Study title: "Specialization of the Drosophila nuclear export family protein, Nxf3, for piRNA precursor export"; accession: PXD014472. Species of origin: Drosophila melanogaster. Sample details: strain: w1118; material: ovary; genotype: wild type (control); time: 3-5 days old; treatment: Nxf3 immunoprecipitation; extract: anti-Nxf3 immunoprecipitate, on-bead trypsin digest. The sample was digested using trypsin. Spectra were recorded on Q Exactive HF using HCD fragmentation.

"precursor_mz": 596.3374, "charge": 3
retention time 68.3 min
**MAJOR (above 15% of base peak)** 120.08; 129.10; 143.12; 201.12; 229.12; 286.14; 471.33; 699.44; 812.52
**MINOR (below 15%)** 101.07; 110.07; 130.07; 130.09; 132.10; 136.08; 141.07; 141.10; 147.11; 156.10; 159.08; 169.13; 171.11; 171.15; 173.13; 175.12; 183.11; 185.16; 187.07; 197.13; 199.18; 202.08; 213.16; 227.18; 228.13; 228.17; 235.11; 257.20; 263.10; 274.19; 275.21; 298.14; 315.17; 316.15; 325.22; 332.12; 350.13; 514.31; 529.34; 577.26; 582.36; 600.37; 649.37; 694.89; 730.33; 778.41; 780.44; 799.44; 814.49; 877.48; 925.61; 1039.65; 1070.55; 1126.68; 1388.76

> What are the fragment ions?
147.11 is y1, 275.21 is y2, 471.33 is y4, 600.37 is y5, 699.44 is y6, 812.52 is y7, 925.61 is y8, 1039.65 is y9, 1126.68 is y10, 694.89 is y12^2, 229.12 is b2, 286.14 is b3, 129.10 is y1-H2O, 130.09 is y1-NH3, 257.20 is y2-H2O, 582.36 is y5-H2O, 730.33 is b7-H2O, 1070.55 is b10-H2O, 201.12 is a2, 143.12 is internal LG-CO, 169.13 is internal PV-CO, 171.11 is internal LG, 185.16 is internal LV-CO, 197.13 is internal PV, 199.18 is internal LL-CO, 202.08 is internal SN, 213.16 is internal LV, 227.18 is internal LL, 228.13 is internal NL, 228.17 is internal VK, 235.11 is internal FS, 263.10 is internal DF, 315.17 is internal SNL, 325.22 is internal PVK, 332.12 is internal DFS-H2O, 350.13 is internal DFS, 120.08 is imm F

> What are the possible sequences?
DLGIDFSNLLVEPVKK
Est. probability: 99%

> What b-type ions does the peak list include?
b2 and b3.